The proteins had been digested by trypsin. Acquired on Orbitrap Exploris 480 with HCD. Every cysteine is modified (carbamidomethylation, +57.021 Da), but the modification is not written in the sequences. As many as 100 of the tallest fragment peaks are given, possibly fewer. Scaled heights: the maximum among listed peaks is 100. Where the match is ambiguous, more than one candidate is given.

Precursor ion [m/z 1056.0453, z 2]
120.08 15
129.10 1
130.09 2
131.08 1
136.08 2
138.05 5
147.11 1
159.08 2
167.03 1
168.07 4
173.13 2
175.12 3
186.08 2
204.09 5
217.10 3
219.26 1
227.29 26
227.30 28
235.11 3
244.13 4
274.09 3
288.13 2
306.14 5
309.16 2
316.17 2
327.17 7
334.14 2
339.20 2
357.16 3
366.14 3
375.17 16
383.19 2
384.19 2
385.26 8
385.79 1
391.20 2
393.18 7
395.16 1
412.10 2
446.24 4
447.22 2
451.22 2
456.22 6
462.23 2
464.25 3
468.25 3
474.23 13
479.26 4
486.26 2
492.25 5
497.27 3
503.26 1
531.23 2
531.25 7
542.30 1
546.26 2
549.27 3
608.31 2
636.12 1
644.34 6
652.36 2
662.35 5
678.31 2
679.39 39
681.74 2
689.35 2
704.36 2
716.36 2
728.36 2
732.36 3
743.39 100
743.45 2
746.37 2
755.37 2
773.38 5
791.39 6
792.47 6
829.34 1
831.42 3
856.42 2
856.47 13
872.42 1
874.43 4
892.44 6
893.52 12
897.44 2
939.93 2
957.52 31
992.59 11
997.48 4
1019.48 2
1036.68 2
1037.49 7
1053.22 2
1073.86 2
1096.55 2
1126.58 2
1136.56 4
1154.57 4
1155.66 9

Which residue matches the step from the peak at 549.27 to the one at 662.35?
The residue matching the gap of 113.08 is leucine or isoleucine (L/I), residue mass 113.08.

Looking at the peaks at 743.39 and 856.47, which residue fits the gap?
Observed difference: 113.08. Matching residue: leucine or isoleucine (L/I). Residue mass: 113.08.

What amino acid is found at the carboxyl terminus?
Arginine, R.

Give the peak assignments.
y6 at 743.39; y6-CH4SO at 679.39; y8 at 957.52; b4-H2O at 375.17; imm F at 120.08; b5-H2O at 474.23; y7 at 856.47; y8-CH4SO at 893.52; y9-CH4SO at 992.59; y10-CH4SO at 1155.66; y3 at 385.26; b6-H2O at 531.25; b10-H2O at 1037.49; b4 at 393.18; b8 at 791.39; b9 at 892.44; y7-CH4SO at 792.47; b7-H2O at 644.34; b8-H2O at 773.38; b7 at 662.35; b3 at 306.14; b5 at 492.25; b9-H2O at 874.43; internal SVG at 244.13; b11-H2O at 1136.56; b11 at 1154.57; b6 at 549.27; internal FS-H2O at 217.10; internal FS at 235.11; a5 at 464.25; y1 at 175.12; b3-H2O at 288.13; b2 at 159.08; internal FSVG at 391.20; imm Y at 136.08; a11 at 1126.58; a2 at 131.08

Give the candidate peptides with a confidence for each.
SAFSVGLETYVTIPNM(+15.99)PIR
Assignment confidence: almost certain, 99%

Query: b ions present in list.
b2, b3, b4, b5, b6, b7, b8, b9 and b11.

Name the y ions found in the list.
y1, y3, y6, y7 and y8.

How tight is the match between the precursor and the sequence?
Taking 1056.0457 as the calculated m/z, the error equals -0.4 ppm.